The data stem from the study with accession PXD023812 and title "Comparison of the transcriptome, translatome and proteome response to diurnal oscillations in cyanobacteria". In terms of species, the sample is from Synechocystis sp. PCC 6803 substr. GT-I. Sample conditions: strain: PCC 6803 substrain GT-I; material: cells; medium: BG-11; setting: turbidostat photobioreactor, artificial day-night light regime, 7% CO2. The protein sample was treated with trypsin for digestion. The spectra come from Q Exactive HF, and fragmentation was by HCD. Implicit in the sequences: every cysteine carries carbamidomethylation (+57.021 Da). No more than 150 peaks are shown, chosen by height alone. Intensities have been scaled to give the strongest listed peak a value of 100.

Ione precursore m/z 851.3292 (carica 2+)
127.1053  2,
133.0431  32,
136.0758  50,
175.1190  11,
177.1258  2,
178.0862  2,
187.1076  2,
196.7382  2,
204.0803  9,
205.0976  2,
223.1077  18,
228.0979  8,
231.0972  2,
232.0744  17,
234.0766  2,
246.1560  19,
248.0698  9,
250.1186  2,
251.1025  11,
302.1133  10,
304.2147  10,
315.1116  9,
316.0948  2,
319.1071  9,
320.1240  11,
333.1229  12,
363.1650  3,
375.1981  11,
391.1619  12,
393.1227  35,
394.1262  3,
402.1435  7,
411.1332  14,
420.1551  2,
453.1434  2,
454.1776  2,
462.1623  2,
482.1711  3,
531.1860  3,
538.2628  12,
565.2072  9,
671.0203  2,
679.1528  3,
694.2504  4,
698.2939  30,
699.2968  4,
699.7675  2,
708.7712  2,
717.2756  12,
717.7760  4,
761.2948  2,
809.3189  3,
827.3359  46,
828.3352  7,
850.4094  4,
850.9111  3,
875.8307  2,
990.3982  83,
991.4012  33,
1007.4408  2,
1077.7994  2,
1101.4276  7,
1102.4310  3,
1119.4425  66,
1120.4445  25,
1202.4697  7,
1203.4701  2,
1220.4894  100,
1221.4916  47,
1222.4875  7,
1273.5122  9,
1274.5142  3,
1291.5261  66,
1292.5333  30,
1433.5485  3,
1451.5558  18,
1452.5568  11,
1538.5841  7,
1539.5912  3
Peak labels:
175.1190: y1
246.1560: y2
375.1981: y3
538.2628: y4
698.2939: y5
827.3359: y6
990.3982: y7
1119.4425: y8
1220.4894: y9
1291.5261: y10
1451.5558: y11
1538.5841: y12
251.1025: b2
411.1332: b3
482.1711: b4
809.3189: y6-H2O
1101.4276: y8-H2O
1202.4697: y9-H2O
1273.5122: y10-H2O
1433.5485: y11-H2O
717.2756: y11-H2O++
393.1227: b3-H2O
565.2072: b5-H2O
694.2504: b6-H2O
223.1077: a2
454.1776: a4
204.0803: int CA-CO
231.0972: int TE
232.0744: int CA
248.0698: int SC
315.1116: int CAT-H2O
319.1071: int SCA
333.1229: int CAT
420.1551: int SCAT
453.1434: int YEC
462.1623: int CATE
133.0431: imm(C(cam))
136.0758: imm(Y)
394.1262: b3-H2O M+1
699.2968: y5 M+1
717.7760: y11-H2O++ M+1
828.3352: y6 M+1
991.4012: y7 M+1
1102.4310: y8-H2O M+1
1120.4445: y8 M+1
1203.4701: y9-H2O M+1
1221.4916: y9 M+1
1222.4875: y9 M+2
1274.5142: y10-H2O M+1
1292.5333: y10 M+1
1452.5568: y11 M+1
1539.5912: y12 M+1
Interpretation: YSCATEYECYEAR
Assignment confidence: 0.99
Molecular formula: C71H100N18O27S2
Calculated monoisotopic mass: 1700.6447 Da
Precursor error: -0.5 ppm
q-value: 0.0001
Source protein: Flavin-dependent thymidylate synthase (thyX, P73053)
Location: 92-104
Species: Synechocystis sp.
Observed mass: 1700.644 Da
Order not fixed by the main ion series: none